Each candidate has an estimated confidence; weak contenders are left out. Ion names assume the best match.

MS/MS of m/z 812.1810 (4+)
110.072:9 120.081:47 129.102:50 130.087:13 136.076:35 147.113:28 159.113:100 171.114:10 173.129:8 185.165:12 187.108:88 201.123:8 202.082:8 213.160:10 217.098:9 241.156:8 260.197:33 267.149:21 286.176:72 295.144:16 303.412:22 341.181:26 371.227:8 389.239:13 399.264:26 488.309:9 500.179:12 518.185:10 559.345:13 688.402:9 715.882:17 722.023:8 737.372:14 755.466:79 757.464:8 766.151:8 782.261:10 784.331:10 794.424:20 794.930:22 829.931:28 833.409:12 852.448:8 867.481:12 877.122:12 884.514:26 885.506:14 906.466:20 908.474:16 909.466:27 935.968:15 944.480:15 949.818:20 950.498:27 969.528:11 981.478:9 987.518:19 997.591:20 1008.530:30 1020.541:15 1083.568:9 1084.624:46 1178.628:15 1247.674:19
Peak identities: y1+ +K = 147.113, y2+ +L = 260.197, y3+ +E = 389.239, y4+ +V = 488.309, y5+ +A = 559.345, y7+ +PV = 755.466, y8+ +E = 884.514, y9+ +L = 997.591, y10+ +S = 1084.624, y11+ +Y = 1247.674, y12++ +K = 688.402, y16++ = 908.474, y20++ = 1083.568, y24+++ = 877.122, y26+++ +MS = 949.818, y27+++ +L = 987.518, y28+++ +V = 1020.541, b2+ +SV = 187.108, b3+ +V = 286.176, b4+ +L = 399.264, b8+ = 867.481, b14++ = 715.882, b16++ +PM = 829.931, b18++ +PD = 935.968, y1-H2O+ = 129.102, y1-NH3+ = 130.087, y3-H2O+ = 371.227, a2+ = 159.113, internal LG = 171.114, internal SL-CO = 173.129, internal VL-CO = 185.165, internal SL = 201.123, internal VL = 213.160, internal PDK = 341.181, H immonium = 110.072, Y immonium = 136.076
First choice: SVVLMSHLGRPD[Dehydrated]GVPMPDKYSLEPVAVELK
Match probability: 75%
Runners-up: SVVLMS[Dehydrated]HLGRPDGVPMPDKYSLEPVAVELK - 5%

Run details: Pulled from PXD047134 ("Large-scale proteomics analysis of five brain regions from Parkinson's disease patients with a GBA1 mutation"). Species: Homo sapiens. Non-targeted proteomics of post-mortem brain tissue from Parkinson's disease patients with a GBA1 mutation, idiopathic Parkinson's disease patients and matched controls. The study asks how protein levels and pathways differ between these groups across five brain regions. Sample details: material: brain tissue; clinical group: idiopathic Parkinson's disease. The proteins had been digested by trypsin. Precursors were fragmented using HCD; instrument: Q Exactive HF.